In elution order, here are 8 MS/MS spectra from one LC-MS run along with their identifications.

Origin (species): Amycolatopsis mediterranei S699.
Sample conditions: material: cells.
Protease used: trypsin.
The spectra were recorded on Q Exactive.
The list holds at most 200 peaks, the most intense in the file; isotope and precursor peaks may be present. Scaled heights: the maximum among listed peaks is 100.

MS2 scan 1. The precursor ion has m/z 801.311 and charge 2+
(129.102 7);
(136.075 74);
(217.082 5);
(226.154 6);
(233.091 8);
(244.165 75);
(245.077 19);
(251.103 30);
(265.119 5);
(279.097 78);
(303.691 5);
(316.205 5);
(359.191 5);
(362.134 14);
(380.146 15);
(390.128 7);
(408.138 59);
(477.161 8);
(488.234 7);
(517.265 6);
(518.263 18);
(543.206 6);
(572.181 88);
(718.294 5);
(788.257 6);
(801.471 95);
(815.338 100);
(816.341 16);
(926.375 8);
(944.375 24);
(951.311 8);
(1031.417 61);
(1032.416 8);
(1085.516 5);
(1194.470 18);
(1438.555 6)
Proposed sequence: YDEYSEPDDEDPK
Confidence in the match: confident, 99%
Molecular formula: C68H92N14O31 | Explained intensity: 79% | Backbone bonds with an ion: 10 of 12 | From protein: non-specific serine/threonine protein kinase (RAM_00255, A0A9R0U4W2)
Peak assignments:
- y2, 244.165
- y3, 359.191
- y4, 488.234
- y6, 718.294
- y7, 815.338
- y8, 944.375
- y9, 1031.417
- y10, 1194.470
- y12, 1438.555
- b2, 279.097
- b3, 408.138
- y1-H2O, 129.102
- y2-H2O, 226.154
- y8-H2O, 926.375
- b3-H2O, 390.128
- a2, 251.103
- a3, 380.146
- internal-SE, 217.082
- internal-DE, 245.077
- internal-PDDED, 572.181
- immonium Y, 136.075
- y7 M+1, 816.341
- y9 M+1, 1032.416

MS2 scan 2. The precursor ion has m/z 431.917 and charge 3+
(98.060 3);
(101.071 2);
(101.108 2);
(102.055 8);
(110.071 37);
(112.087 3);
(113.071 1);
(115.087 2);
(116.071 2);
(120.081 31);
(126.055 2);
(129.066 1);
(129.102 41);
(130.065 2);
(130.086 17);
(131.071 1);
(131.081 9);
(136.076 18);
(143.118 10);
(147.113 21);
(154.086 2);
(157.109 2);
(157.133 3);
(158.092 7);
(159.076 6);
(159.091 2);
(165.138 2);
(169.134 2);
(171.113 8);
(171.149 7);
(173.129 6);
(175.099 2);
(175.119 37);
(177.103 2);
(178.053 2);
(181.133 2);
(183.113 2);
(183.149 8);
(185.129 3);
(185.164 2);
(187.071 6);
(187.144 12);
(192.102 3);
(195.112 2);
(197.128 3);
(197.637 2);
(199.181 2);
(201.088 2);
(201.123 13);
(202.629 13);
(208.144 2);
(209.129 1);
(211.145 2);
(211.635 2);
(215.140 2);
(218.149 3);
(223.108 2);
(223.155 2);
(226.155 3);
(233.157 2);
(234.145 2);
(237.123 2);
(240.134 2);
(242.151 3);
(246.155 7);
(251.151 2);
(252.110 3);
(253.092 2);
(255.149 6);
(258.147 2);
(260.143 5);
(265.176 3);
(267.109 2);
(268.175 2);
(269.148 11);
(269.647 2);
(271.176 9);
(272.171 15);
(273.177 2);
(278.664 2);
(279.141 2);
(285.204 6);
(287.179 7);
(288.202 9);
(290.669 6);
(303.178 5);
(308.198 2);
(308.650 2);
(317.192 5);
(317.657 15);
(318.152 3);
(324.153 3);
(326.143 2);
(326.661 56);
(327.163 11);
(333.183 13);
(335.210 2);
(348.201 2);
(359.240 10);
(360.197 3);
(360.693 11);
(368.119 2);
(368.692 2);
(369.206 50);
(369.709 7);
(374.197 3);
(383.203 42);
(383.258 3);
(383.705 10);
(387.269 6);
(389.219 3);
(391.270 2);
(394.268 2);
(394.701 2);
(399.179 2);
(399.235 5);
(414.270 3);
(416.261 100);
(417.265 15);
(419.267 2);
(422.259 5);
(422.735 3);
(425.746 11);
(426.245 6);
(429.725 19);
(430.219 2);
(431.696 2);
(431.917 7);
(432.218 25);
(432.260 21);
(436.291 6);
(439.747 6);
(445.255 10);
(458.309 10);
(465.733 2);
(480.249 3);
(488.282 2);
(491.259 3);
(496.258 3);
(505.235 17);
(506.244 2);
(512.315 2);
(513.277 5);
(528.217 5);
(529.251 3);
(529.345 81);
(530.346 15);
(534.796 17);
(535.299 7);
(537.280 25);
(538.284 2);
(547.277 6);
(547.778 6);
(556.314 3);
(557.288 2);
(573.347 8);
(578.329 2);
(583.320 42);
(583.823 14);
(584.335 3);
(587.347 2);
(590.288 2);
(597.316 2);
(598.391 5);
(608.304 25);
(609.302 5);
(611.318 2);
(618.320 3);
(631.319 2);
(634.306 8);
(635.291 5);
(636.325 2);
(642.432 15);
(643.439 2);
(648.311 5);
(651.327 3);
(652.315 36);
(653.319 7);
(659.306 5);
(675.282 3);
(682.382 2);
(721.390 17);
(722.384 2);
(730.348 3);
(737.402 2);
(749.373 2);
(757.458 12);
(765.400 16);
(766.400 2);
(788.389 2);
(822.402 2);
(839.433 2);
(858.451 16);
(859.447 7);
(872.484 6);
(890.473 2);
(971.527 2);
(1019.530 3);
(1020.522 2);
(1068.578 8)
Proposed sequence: RKHDDILGAIR
Confidence in the match: fairly confident, 95%
Molecular formula: C55H96N20O16 | Explained intensity: 43% | Backbone bonds with an ion: 9 of 10 | From protein: ATP synthase subunit alpha (atpA, A0A9R0P570)
Peak assignments:
- y1, 175.119
- y2, 288.202
- y3, 359.240
- y4, 416.261
- y5, 529.345
- y5(2+), 265.176
- y6, 642.432
- y7, 757.458
- y8, 872.484
- b2, 285.204
- b3, 422.259
- b3(2+), 211.635
- b4(2+), 269.148
- b5, 652.315
- b5(2+), 326.661
- b6, 765.400
- b6(2+), 383.203
- b7(2+), 439.747
- y1-H2O, 157.109
- y1-NH3, 158.092
- y2-NH3, 271.176
- y4-NH3, 399.235
- y5-NH3, 512.315
- b2-NH3, 268.175
- b3-H2O(2+), 202.629
- b4-H2O(2+), 260.143
- b5-H2O, 634.306
- b5-NH3, 635.291
- b5-H2O(2+), 317.657
- b5-NH3(2+), 318.152
- b6-H2O(2+), 374.197
- a3, 394.268
- a6, 737.402
- p(3+), 431.917
- internal-GA-CO, 101.071
- internal-GA, 129.066
- internal-LG-CO, 143.118
- internal-AI-CO, 157.133
- internal-LG, 171.113
- internal-AI, 185.129
- internal-LGA, 242.151
- internal-HD, 253.092
- internal-HDD, 368.119
- immonium K, 101.108
- immonium H, 110.071
- immonium R-NH3, 112.087
- b4(2+) M+1, 269.647
- b5(2+) M+1, 327.163
- b6(2+) M+1, 383.705
- y4 M+1, 417.265
- y5 M+1, 530.346
- y6 M+1, 643.439
- b5 M+1, 653.319
- b6 M+1, 766.400
Apparently also in the isolation window: KPPIHLAGFGEK (3+), giving y1 147.113, b2 226.155, b4 436.291, b5 573.347, y6 608.304, y7 721.390, y8 858.451, y9 971.527, y10 1068.578

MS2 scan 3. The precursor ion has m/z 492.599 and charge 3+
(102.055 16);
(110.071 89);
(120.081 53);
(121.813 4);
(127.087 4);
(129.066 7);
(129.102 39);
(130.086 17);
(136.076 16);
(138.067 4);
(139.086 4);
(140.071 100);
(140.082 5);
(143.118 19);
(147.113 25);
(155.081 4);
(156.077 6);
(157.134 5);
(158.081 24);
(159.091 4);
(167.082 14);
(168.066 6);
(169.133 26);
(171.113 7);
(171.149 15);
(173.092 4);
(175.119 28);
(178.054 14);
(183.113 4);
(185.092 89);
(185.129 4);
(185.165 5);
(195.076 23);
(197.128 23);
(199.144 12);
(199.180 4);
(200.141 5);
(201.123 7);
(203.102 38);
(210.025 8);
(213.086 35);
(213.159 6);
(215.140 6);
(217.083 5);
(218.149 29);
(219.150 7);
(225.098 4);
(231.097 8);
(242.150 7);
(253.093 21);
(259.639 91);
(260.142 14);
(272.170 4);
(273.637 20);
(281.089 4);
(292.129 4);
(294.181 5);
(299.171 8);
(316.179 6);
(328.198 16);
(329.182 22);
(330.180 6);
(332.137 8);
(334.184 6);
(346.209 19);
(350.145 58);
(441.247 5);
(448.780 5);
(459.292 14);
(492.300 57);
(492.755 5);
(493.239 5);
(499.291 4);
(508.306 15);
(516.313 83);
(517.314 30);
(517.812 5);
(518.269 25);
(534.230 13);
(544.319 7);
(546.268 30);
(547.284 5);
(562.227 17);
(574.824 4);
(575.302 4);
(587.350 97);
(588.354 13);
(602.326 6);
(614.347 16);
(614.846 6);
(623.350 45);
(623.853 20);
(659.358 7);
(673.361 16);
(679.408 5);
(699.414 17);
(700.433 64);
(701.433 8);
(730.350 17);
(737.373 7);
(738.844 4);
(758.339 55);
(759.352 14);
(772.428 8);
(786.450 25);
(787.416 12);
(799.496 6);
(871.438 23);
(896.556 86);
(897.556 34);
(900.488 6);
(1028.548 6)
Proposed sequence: ETPDHPVLAGLQAK
Confidence in the match: confident, 99%
Molecular formula: C65H106N18O21 | Explained intensity: 56% | Backbone bonds with an ion: 11 of 13 | From protein: TNT domain-containing protein (RAM_04180, A0A9R0U693)
Peak assignments:
- y1, 147.113
- y2, 218.149
- y3, 346.209
- y4, 459.292
- y5, 516.313
- y6, 587.350
- y6(2+), 294.181
- y7, 700.433
- y8, 799.496
- y9, 896.556
- y9(2+), 448.780
- y11(2+), 574.824
- y12(2+), 623.350
- b2, 231.097
- y1-H2O, 129.102
- y1-NH3, 130.086
- y2-H2O, 200.141
- y2-NH3, 201.123
- y3-H2O, 328.198
- y3-NH3, 329.182
- y5-NH3, 499.291
- y12-H2O(2+), 614.347
- b2-H2O, 213.086
- b5-H2O, 562.227
- b7-H2O, 758.339
- a1, 102.055
- a2, 203.102
- internal-AG, 129.066
- internal-GL-CO, 143.118
- internal-LA-CO, 157.134
- internal-PV-CO, 169.133
- internal-GL, 171.113
- internal-LA, 185.129
- internal-VL-CO, 185.165
- internal-PV, 197.128
- internal-VL, 213.159
- internal-DH-CO, 225.098
- internal-LQ, 242.150
- internal-DH, 253.093
- internal-GLQ, 299.171
- internal-HPV, 334.184
- internal-PDH, 350.145
- internal-PDHPV, 546.268
- immonium H, 110.071
- y5 M+1, 517.314
- y6 M+1, 588.354
- y12-H2O(2+) M+1, 614.846
- y12(2+) M+1, 623.853
- y7 M+1, 701.433
- y9 M+1, 897.556

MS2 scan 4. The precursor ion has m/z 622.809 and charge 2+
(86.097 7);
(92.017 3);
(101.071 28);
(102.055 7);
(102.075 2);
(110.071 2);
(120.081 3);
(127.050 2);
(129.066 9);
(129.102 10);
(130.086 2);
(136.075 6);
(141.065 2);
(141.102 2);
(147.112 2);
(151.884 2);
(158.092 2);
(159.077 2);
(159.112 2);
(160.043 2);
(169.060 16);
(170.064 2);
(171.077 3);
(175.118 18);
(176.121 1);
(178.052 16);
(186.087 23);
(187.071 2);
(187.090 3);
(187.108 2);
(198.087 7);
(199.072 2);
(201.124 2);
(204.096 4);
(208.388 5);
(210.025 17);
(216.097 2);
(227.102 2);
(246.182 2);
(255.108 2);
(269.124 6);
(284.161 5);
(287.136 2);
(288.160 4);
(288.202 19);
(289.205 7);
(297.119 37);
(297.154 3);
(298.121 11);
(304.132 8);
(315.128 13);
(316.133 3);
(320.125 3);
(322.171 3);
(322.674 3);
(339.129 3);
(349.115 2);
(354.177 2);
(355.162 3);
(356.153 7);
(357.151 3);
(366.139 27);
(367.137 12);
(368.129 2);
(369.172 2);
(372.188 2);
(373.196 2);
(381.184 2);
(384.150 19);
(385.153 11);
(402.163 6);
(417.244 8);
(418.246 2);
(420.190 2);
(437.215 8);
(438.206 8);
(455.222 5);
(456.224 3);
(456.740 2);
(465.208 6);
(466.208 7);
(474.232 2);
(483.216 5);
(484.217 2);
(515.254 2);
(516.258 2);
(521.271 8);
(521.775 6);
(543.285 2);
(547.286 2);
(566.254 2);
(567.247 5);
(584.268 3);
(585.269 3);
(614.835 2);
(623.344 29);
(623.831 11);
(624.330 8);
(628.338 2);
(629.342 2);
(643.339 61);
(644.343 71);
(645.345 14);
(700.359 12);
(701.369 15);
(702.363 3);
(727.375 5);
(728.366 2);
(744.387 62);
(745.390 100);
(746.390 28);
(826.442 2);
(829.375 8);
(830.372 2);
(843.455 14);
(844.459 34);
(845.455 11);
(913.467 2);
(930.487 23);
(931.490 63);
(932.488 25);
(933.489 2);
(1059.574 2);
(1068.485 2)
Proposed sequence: EGQSVTPEELR
Confidence in the match: confident, 99%
Molecular formula: C51H85N15O21 | Explained intensity: 34% | Backbone bonds with an ion: 8 of 10 | From protein: Long-chain-fatty-acid--CoA ligase (RAM_43160, A0A9R0UDL7)
Peak assignments:
- y1, 175.118
- y2, 288.202
- y3, 417.244
- y5, 643.339
- y5(2+), 322.171
- y6, 744.387
- y7, 843.455
- y8, 930.487
- b2, 187.071
- b3, 315.128
- b4, 402.163
- y1-NH3, 158.092
- y8-NH3, 913.467
- y8-H2O(2+), 456.740
- b2-H2O, 169.060
- b3-H2O, 297.119
- b4-H2O, 384.150
- b5-H2O, 483.216
- b6-H2O, 584.268
- a1, 102.055
- a2, 159.077
- a3, 287.136
- internal-GQSV, 372.188
- immonium L/I, 86.097
- immonium Q, 101.071
- immonium Q M+1, 102.075
- b2-H2O M+1, 170.064
- y1 M+1, 176.121
- y2 M+1, 289.205
- b3-H2O M+1, 298.121
- b3 M+1, 316.133
- y3 M+1, 418.246
- b5-H2O M+1, 484.217

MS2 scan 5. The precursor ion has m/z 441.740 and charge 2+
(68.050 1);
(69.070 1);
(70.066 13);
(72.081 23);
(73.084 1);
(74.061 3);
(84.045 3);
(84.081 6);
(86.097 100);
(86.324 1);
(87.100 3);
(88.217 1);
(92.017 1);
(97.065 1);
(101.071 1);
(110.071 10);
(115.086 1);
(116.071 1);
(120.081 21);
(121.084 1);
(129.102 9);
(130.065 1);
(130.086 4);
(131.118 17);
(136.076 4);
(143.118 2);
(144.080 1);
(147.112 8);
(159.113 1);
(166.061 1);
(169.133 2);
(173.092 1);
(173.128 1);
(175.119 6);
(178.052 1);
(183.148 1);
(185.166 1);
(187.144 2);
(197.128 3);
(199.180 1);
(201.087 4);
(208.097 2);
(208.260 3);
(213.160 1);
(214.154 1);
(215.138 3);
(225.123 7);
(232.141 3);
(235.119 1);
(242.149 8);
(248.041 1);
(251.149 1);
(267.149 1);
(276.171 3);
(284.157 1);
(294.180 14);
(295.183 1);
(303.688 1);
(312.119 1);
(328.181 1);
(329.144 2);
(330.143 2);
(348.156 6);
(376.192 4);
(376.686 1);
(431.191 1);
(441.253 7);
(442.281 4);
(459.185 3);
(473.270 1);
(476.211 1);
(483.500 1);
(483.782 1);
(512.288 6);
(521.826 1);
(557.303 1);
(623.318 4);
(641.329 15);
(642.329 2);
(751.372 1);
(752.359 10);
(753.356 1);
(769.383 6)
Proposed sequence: LQEAFFK
Confidence in the match: confident, 99%
Molecular formula: C43H63N9O11 | Explained intensity: 64% | Backbone bonds with an ion: 5 of 6 | From protein: Glutathione S-transferase (RAM_22090, A0A9R0U9Q5)
Peak assignments:
- y1, 147.112
- y2, 294.180
- y4, 512.288
- y5, 641.329
- y6, 769.383
- b2, 242.149
- y1-H2O, 129.102
- y1-NH3, 130.086
- y2-H2O, 276.171
- y5-H2O, 623.318
- y6-H2O, 751.372
- y6-NH3, 752.359
- y6-H2O(2+), 376.192
- y6-NH3(2+), 376.686
- b2-NH3, 225.123
- a2, 214.154
- internal-EA-CO, 173.092
- internal-EA, 201.087
- internal-QEA, 329.144
- internal-EAF-H2O, 330.143
- internal-EAF, 348.156
- internal-QEAF, 476.211
- immonium E-H2O, 84.045
- immonium K-NH3, 84.081
- immonium L/I, 86.097
- immonium Q, 101.071
- immonium F, 120.081
- immonium L/I M+1, 87.100
- immonium F M+1, 121.084
- y2 M+1, 295.183
- y5 M+1, 642.329
- y6-NH3 M+1, 753.356

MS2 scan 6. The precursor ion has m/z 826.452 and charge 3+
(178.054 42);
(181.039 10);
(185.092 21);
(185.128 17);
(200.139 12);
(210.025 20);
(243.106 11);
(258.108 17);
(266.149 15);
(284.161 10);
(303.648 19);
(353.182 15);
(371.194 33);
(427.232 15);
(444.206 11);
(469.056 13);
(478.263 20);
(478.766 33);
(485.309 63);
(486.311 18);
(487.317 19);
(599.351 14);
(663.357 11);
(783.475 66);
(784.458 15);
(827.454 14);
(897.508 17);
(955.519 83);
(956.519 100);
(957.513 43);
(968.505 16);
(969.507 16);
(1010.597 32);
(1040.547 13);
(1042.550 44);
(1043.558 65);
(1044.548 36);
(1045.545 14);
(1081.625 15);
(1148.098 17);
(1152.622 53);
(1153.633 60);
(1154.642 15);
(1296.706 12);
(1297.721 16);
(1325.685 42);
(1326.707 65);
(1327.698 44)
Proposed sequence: AIGGQLEQNKIPSVSPSATNPGLAK
Confidence in the match: fairly confident, 90%
Molecular formula: C107H181N31O36 | Explained intensity: 48% | Backbone bonds with an ion: 8 of 24 | From protein: Branched-chain amino acid ABC transporter periplasmic protein (RAM_31480, A0A9R0UBG1)
Peak assignments:
- y5, 485.309
- y6, 599.351
- y10, 955.519
- y10(2+), 478.263
- y11, 1042.550
- y14, 1325.685
- y14(2+), 663.357
- y19(2+), 969.507
- b2, 185.128
- b5, 427.232
- b11, 1152.622
- y2-H2O, 200.139
- internal-PSV-H2O, 266.149
- internal-PSV, 284.161
- internal-QLE-H2O, 353.182
- internal-QLE, 371.194
- y5 M+1, 486.311
- y10 M+1, 956.519
- b11 M+1, 1153.633
- b11 M+2, 1154.642
Apparently also in the isolation window: GAEVSQALNPAQQVIK (2+), giving b3 258.108, b5 444.206, y7 783.475, y8 897.508, y9 1010.597

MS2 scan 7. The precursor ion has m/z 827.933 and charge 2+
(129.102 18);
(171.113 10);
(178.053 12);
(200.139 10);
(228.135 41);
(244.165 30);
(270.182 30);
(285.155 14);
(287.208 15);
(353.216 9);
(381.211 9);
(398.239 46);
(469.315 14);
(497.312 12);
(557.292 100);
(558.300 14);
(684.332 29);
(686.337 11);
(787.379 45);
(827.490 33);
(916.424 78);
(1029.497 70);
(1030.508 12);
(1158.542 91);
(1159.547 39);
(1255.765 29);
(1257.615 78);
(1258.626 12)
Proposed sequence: LGVQVELETEPESPK
Confidence in the match: confident, 99%
Molecular formula: C72H119N17O27 | Explained intensity: 89% | Backbone bonds with an ion: 10 of 14 | From protein: D-3-phosphoglycerate dehydrogenase (RAM_08605, A0A9R0U723)
Peak assignments:
- y2, 244.165
- y5, 557.292
- y6, 686.337
- y7, 787.379
- y8, 916.424
- y9, 1029.497
- y10, 1158.542
- y11, 1257.615
- b2, 171.113
- b3, 270.182
- b4, 398.239
- b5, 497.312
- y1-H2O, 129.102
- y12-H2O(2+), 684.332
- b4-NH3, 381.211
- a5, 469.315
- internal-VQ-CO, 200.139
- internal-VQ, 228.135
- internal-GVQ, 285.155
- y5 M+1, 558.300
- y9 M+1, 1030.508
- y10 M+1, 1159.547
- y11 M+1, 1258.626

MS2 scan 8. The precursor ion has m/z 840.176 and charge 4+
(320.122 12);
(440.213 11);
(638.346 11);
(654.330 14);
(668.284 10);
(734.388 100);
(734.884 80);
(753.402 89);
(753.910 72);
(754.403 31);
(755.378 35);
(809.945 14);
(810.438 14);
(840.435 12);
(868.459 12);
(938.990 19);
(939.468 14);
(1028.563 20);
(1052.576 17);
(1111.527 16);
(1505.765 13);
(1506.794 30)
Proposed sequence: SSYSDKPGTTVTGSIEEIPVEQALITGVAHDR
Confidence in the match: fairly confident, 90%
Molecular formula: C144H233N39O53 | Explained intensity: 47% | Backbone bonds with an ion: 8 of 31 | From protein: Aspartokinase (RAM_45575, A0A9R0UE65)
Peak assignments:
- y6, 654.330
- y7, 755.378
- y8, 868.459
- y10, 1052.576
- y14(2+), 753.402
- y15(2+), 809.945
- y17(2+), 938.990
- b6, 668.284
- b3-H2O, 320.122
- internal-PVEQAL, 638.346
- y14(2+) M+1, 753.910